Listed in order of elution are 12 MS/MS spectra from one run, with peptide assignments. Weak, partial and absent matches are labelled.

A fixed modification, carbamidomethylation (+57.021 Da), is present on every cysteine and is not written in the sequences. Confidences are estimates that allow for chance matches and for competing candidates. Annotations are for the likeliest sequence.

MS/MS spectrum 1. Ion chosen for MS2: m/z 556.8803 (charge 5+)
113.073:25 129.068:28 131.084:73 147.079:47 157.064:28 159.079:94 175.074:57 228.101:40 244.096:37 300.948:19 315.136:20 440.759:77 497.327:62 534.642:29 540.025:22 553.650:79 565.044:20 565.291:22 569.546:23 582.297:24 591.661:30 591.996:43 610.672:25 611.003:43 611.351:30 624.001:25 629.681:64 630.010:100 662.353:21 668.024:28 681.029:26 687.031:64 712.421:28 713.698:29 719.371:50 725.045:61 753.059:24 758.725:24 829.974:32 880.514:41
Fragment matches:
- 497.327: y4
- 712.421: y6
- 880.514: y8
- 440.759: y8²⁺
- 534.642: y15³⁺
- 829.974: y16²⁺
- 553.650: y16³⁺
- 591.661: y17³⁺
- 610.672: y18³⁺
- 629.681: y19³⁺
- 725.045: y22³⁺
- 758.725: y23³⁺
- 159.079: b2
- 228.101: b3-H2O
- 315.136: b4-H2O
- 131.084: a2
- 147.079: internal SS-CO
- 157.064: internal SS-H2O
- 175.074: internal SS
- 591.996: y17³⁺ M+1
- 611.003: y18³⁺ M+1
- 630.010: y19³⁺ M+1
Best candidate: ASSSSSTN[+0.9840]GNGGNGGGRPPKEPATNPPRK (prob. 0.30); or ASSSSSTNGNGGN[+0.9840]GGGRPPKEPATNPPRK (prob. 0.30); or ASSSSSTNGN[+0.9840]GGNGGGRPPKEPATNPPRK (prob. 0.30)

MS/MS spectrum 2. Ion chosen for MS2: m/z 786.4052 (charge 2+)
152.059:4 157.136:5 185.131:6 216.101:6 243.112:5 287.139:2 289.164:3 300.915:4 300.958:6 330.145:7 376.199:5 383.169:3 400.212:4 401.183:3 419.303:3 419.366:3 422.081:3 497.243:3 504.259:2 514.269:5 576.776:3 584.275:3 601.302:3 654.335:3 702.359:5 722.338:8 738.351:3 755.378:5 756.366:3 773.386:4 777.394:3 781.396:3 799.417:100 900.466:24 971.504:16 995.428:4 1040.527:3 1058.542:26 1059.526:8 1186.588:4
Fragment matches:
- 289.164: y3
- 376.199: y4
- 504.259: y5
- 702.359: y7
- 799.417: y8
- 400.212: y8²⁺
- 900.466: y9
- 971.504: y10
- 1058.542: y11
- 1186.588: y12
- 185.131: b2
- 514.269: b5
- 601.302: b6
- 773.386: b8
- 1040.527: y11-H2O
- 497.243: b5-NH3
- 584.275: b6-NH3
- 654.335: b7-H2O
- 755.378: b8-H2O
- 756.366: b8-NH3
- 157.136: a2
- 777.394: precursor-H2O²⁺
- 216.101: internal QS
- 243.112: internal NQ
- 287.139: internal QSA
- 330.145: internal SNQ
- 401.183: internal NQSA
Best candidate: ALSNQSATPPTQSGGR (prob. 0.99)

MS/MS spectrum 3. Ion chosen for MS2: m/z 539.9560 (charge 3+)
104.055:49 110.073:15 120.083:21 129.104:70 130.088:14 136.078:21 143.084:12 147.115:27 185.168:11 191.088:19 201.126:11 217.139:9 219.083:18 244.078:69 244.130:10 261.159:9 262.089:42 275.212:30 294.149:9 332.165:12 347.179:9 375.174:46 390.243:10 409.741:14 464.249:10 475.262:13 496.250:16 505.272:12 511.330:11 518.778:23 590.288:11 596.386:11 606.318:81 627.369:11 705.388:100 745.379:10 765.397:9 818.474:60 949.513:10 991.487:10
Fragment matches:
- 147.115: y1
- 294.149: y2
- 765.397: y7
- 991.487: y9
- 496.250: y9²⁺
- 745.379: y13²⁺
- 627.369: b5
- 606.318: b11²⁺
- 129.104: y1-H2O
- 130.088: y1-NH3
- 464.249: y9-CH4SO²⁺
- 244.130: internal GSV
- 104.055: imm M
- 110.073: imm H
- 120.083: imm F
Best candidate: KTIFHPEN[+0.9840]GSVIM[+15.9949]K (prob. 0.70)

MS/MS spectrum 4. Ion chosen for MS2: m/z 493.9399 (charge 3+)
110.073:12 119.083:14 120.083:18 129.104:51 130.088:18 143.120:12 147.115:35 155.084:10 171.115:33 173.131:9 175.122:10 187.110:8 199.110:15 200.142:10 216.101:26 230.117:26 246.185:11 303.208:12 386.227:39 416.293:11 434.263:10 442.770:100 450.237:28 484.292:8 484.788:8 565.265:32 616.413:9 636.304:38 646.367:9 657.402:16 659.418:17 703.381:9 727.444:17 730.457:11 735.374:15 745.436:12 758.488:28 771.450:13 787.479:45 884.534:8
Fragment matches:
- 175.122: y1
- 450.237: y4
- 565.265: y5
- 636.304: y6
- 735.374: y7
- 646.367: b5
- 745.436: b6
- 120.083: imm F
Best candidate: LKEQFVVAN[+0.9840]SSTR (prob. 0.99)

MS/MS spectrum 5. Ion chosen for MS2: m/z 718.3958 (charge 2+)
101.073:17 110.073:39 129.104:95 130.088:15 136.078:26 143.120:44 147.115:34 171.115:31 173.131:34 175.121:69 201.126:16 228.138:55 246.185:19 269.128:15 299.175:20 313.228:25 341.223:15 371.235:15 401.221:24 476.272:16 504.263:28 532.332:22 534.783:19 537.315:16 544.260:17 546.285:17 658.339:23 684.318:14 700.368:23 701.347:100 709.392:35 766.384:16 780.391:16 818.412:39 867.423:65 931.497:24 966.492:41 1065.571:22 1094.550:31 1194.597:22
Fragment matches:
- 175.121: y1
- 546.285: y4
- 780.391: y6
- 867.423: y7
- 966.492: y8
- 1094.550: y9
- 171.115: b2
- 228.138: b3
- 341.223: b4
- 709.392: b8-NH3
- 143.120: a2
- 313.228: a4
- 299.175: internal GLQ
- 101.073: imm Q
- 110.073: imm H
- 136.078: imm Y
Best candidate: AVGLQVSAYHFSR as its M+1 isotope (prob. 0.90)

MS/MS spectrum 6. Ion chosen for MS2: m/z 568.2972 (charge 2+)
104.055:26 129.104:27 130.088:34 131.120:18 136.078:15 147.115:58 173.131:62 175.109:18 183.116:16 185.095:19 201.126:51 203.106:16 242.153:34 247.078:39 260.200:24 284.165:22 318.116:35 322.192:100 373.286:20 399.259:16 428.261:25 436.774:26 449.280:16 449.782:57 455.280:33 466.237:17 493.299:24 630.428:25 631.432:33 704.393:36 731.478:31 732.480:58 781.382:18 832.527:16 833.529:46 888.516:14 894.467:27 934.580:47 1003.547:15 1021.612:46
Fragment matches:
- 147.115: y1
- 260.200: y2
- 704.393: y6
- 888.516: y8
- 1003.547: y9
- 247.078: b2
- 318.116: b3
- 129.104: y1-H2O
- 130.088: y1-NH3
- 104.055: imm M
Best candidate: MDAIVEESLK as its M+1 isotope (prob. 0.99)

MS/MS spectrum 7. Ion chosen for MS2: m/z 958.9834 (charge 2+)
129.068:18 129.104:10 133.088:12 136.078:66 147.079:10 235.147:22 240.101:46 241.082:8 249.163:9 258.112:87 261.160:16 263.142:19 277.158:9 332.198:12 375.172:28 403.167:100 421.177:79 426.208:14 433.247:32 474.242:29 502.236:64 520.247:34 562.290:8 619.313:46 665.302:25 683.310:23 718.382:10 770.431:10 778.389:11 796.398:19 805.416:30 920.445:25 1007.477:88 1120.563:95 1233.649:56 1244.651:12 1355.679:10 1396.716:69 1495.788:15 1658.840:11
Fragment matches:
- 261.160: y2
- 332.198: y3
- 433.247: y4
- 562.290: y5
- 619.313: y6
- 718.382: y7
- 805.416: y8
- 920.445: y9
- 1007.477: y10
- 1120.563: y11
- 1233.649: y12
- 1396.716: y13
- 1495.788: y14
- 1658.840: y15
- 258.112: b2
- 421.177: b3
- 520.247: b4
- 683.310: b5
- 796.398: b6
- 129.104: y1-H2O
- 240.101: b2-H2O
- 241.082: b2-NH3
- 403.167: b3-H2O
- 502.236: b4-H2O
- 665.302: b5-H2O
- 778.389: b6-H2O
- 235.147: internal YV-CO
- 249.163: internal YI-CO
- 263.142: internal YV
- 277.158: internal YI
- 426.208: internal YVY
- 136.078: imm Y
Best candidate: EQYVYIISDSVGETANK as its M+1 isotope (prob. 0.99)

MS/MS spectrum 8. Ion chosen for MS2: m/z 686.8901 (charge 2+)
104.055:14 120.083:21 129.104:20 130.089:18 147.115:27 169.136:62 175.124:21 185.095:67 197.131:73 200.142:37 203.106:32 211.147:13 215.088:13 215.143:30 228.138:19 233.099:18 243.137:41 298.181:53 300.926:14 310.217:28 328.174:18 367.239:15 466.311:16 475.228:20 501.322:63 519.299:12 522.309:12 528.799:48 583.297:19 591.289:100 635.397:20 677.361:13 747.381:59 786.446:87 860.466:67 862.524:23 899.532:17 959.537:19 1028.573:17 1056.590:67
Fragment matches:
- 147.115: y1
- 591.289: y5
- 747.381: y7
- 860.466: y8
- 959.537: y9
- 1056.590: y10
- 528.799: y10²⁺
- 203.106: b2
- 129.104: y1-H2O
- 130.089: y1-NH3
- 185.095: b2-H2O
- 298.181: b3-H2O
- 169.136: internal PV-CO
- 197.131: internal PV
- 211.147: internal LP
- 215.143: internal TL
- 310.217: internal LPV
- 328.174: internal VPM
- 367.239: internal PVIG
- 466.311: internal PVIGV
- 104.055: imm M
Best candidate: TTLPVIGVPMESK as its M+1 isotope (prob. 0.99)

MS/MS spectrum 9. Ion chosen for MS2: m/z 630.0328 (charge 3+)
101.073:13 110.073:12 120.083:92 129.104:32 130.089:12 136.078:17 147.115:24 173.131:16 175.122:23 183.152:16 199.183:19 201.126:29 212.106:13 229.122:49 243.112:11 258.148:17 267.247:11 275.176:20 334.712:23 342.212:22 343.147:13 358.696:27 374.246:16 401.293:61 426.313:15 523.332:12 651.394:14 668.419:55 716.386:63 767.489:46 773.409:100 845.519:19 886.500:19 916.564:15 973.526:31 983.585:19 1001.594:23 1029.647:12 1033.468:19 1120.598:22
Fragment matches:
- 147.115: y1
- 275.176: y2
- 374.246: y3
- 716.386: y6
- 358.696: y6²⁺
- 773.409: y7
- 886.500: y8
- 973.526: y9
- 1120.598: y10
- 426.313: b4
- 668.419: b6
- 334.712: b6²⁺
- 767.489: b7
- 1001.594: b9
- 129.104: y1-H2O
- 130.089: y1-NH3
- 258.148: y2-NH3
- 523.332: b5-NH3
- 651.394: b6-NH3
- 983.585: b9-H2O
- 173.131: internal SL-CO
- 201.126: internal SL
- 212.106: internal PN
- 243.112: internal NQ
- 343.147: internal PNM
- 101.073: imm Q
- 120.083: imm F
Best candidate: KALLNQVFSLGPNMVQK as its M+1 isotope (prob. 0.99)

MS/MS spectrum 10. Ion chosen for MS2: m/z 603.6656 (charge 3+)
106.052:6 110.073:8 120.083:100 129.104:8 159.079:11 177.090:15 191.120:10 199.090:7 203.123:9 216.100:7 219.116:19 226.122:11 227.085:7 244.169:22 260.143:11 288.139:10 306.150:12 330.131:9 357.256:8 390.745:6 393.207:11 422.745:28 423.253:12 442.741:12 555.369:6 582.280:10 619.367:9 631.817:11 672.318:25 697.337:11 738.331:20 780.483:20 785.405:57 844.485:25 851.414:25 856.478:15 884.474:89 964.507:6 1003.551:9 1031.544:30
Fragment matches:
- 619.367: y5
- 844.485: y7
- 422.745: y7²⁺
- 738.331: b6
- 851.414: b7
- 964.507: b8
- 555.369: y5-CH4SO
- 780.483: y7-CH4SO
- 390.745: y7-CH4SO²⁺
- 110.073: imm H
Best candidate: VDAHWEIIPQIM[+15.9949]AIR as its M+1 isotope (prob. 0.80)

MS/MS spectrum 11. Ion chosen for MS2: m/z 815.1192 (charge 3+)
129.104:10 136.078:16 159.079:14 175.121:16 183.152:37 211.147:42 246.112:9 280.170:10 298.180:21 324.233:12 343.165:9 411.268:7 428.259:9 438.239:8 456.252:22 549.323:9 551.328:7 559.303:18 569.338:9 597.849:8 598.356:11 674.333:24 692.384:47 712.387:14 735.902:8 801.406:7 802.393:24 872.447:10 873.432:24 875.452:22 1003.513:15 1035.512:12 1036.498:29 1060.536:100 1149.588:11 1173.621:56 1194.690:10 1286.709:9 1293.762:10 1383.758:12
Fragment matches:
- 175.121: y1
- 559.303: y5
- 674.333: y6
- 802.393: y7
- 873.432: y8
- 1036.498: y9
- 1149.588: y10
- 1194.690: b11
- 597.849: b11²⁺
- 1293.762: b12
- 280.170: internal PLS-H2O
- 298.180: internal PLS
- 136.078: imm Y
Best candidate: IKELNPLSEVAVLYAQN[+0.9840]GNNVR as its M+1 isotope (prob. 0.90)

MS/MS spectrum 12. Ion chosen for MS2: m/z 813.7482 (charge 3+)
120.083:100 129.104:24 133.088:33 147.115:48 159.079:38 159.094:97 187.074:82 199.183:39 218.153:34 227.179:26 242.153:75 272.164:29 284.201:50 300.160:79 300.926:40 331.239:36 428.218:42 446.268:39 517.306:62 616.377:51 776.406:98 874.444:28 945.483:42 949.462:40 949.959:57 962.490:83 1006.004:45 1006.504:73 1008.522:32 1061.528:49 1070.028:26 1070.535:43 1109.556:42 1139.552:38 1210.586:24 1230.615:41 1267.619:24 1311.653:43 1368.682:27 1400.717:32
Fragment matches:
- 147.115: y1
- 218.153: y2
- 331.239: y3
- 446.268: y4
- 517.306: y5
- 616.377: y6
- 776.406: y7
- 962.490: y8
- 1109.556: y9
- 1267.619: y11
- 1368.682: y12
- 949.462: y17²⁺
- 1006.004: y18²⁺
- 1070.028: y19²⁺
- 187.074: b2
- 300.160: b3
- 428.218: b4
- 1070.535: b10
- 129.104: y1-H2O
- 1061.528: y19-NH3²⁺
- 1311.653: b13-H2O
- 159.079: a2
- 272.164: a3
- 242.153: internal IQ
- 120.083: imm F
- 159.094: imm W
- 949.959: y17²⁺ M+1
- 1006.504: y18²⁺ M+1
Best candidate: DAIQLASSHFTSAFWCVADLAK as its M+1 isotope (prob. 0.99)

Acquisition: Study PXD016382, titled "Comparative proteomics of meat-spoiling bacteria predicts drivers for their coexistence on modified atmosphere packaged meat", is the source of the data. Experimental condition: material: bacterial cells; medium: meat simulation medium; time: exponential growth phase. The protease used was trypsin. Data were collected with HCD fragmentation on Q Exactive HF-X.